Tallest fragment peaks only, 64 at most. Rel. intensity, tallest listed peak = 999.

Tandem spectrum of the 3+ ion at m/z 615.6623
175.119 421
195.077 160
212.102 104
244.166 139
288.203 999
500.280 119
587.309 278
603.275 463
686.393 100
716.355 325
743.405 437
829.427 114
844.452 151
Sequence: TRSEEILTATGVSPDLR [almost certain]
Theoretical neutral mass: 1843.9640 Da | Precursor error: +0.6 ppm | Matched intensity: 89% | Bond coverage: 10 of 16
Peak assignments: y1+ = 175.119, y2+ = 288.203, y4+ = 500.280, y5+ = 587.309, b5+ = 603.275, y6+ = 686.393, b6+ = 716.355, y7+ = 743.405, b7+ = 829.427, y8+ = 844.452

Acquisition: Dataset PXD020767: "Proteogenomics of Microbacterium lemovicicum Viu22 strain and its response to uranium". Sample organism: Microbacterium sp. LEw-1055. Experimental condition: strain: Viu22. Peptides were generated by digestion with trypsin. Measurements were performed with Q Exactive HF as the instrument.